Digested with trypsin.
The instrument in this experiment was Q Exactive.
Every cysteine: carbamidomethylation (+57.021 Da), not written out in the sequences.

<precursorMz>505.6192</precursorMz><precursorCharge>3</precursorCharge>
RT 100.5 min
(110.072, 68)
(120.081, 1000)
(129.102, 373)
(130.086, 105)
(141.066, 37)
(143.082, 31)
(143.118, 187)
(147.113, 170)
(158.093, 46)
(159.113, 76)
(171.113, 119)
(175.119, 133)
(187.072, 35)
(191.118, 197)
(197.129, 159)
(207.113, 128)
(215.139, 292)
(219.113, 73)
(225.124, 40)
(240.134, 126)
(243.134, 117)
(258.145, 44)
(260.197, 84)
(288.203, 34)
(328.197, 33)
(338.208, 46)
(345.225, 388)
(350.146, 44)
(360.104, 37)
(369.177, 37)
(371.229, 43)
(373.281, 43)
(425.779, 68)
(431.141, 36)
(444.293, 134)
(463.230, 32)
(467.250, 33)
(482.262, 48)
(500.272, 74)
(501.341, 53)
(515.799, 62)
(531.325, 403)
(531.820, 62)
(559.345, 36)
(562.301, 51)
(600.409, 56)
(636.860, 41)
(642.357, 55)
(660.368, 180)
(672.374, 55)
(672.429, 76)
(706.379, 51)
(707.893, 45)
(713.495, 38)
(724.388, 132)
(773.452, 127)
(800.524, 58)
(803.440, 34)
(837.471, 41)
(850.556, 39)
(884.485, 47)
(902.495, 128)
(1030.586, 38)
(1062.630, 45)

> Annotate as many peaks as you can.
531.33 (y5); 345.23 (y3); 215.14 (a2); 660.37 (y6); 444.29 (y4); 175.12 (y1); 724.39 (b6-H2O); 902.50 (y8); 773.45 (y7); 243.13 (b2); 500.27 (int. LEKE); 515.80 (y9 2+); 642.36 (y6-H2O); 884.49 (y8-H2O); 338.21 (b3-H2O); 158.09 (y1-NH3); 371.23 (int. LEK); 636.86 (y11 2+); 837.47 (b7-H2O); 225.12 (b2-H2O); 1030.59 (y9); 288.20 (y2); 467.25 (b4-H2O); 328.20 (y3-NH3)

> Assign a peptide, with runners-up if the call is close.
ELLEKELESVGIR
Estimated probability: 99%
Other possibilities: none in contention

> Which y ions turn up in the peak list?
y1, y2, y3, y4, y5, y6, y7, y8, y9 and y11.

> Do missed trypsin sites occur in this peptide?
1, located after K5.

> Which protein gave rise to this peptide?
Developmentally-regulated GTP-binding protein 2 (drg2, A0A8C4GFE3), residues 157 to 169.

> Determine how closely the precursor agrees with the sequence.
That is an error of +0.4 ppm, since the calculated m/z is 505.6190.